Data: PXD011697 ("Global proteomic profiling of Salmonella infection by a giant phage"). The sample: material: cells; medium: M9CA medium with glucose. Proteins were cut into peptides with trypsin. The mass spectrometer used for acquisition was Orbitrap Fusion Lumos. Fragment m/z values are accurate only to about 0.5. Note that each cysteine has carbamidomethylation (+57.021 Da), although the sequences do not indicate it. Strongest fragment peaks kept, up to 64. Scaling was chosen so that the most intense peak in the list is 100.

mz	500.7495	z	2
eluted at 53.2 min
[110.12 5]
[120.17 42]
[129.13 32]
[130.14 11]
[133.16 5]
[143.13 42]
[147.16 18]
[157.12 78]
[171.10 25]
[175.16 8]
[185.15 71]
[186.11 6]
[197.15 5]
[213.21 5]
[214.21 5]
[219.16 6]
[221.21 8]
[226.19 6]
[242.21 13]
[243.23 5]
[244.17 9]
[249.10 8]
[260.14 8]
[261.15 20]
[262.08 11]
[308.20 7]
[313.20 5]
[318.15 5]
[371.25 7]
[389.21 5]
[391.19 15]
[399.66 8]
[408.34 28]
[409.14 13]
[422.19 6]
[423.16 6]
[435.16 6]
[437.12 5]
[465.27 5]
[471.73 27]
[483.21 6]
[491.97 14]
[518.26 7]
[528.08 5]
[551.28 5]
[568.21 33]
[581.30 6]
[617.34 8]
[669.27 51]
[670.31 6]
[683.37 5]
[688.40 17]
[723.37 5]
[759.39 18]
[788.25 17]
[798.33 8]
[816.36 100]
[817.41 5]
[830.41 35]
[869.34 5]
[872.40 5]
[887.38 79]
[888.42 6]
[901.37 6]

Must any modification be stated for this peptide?
No, nothing to report.

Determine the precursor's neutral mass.
From (m/z − 1.00728) × 2 we get 999.484 Da.

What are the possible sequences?
- IAFTCFNK (prob. 99%)

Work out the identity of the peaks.
* 147.16 = y1
* 261.15 = y2
* 408.34 = y3
* 568.21 = y4
* 669.27 = y5
* 816.36 = y6
* 887.38 = y7
* 185.15 = b2
* 129.13 = y1-H2O
* 244.17 = y2-NH3
* 391.19 = y3-NH3
* 551.28 = y4-NH3
* 798.33 = y6-H2O
* 869.34 = y7-H2O
* 157.12 = a2
* 491.97 = prec-H2O++
* 120.17 = imm(F)
* 670.31 = y5 isotope
* 817.41 = y6 isotope
* 888.42 = y7 isotope